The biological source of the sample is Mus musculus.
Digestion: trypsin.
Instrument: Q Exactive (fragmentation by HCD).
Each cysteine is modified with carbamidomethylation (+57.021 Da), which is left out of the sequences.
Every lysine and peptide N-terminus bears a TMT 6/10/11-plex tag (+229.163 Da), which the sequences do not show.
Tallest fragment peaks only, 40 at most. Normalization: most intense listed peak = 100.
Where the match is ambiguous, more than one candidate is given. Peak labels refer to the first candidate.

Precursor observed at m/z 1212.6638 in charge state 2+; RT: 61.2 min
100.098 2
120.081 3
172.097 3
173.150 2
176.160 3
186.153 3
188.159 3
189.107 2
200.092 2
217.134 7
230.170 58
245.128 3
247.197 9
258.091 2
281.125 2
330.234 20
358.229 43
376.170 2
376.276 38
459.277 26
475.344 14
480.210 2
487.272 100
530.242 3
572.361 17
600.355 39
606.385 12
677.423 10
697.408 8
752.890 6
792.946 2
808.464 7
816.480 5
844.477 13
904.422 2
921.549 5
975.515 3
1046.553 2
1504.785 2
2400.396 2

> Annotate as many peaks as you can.
376.276 is y1 +K; 475.344 is y2 +V; 606.385 is y3 +M; 677.423 is y4 +A; 808.464 is y5 +M; 921.549 is y6 +I; 358.229 is b1 +Q; 487.272 is b2 +E; 600.355 is b3 +L; 697.408 is b4 +P; 844.477 is b5 +F; 975.515 is b6 +M; 1046.553 is b7 +A; 330.234 is a1; 459.277 is a2; 572.361 is a3; 816.480 is a5; 217.134 is int. PF-28; 245.128 is int. PF; 376.170 is int. PFM; 120.081 is immonium F; 230.170 is cleaved tag

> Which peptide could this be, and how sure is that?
{"QELPFMATENIIMAMVK": "high"}

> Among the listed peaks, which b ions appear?
b1, b2, b3, b4, b5, b6 and b7.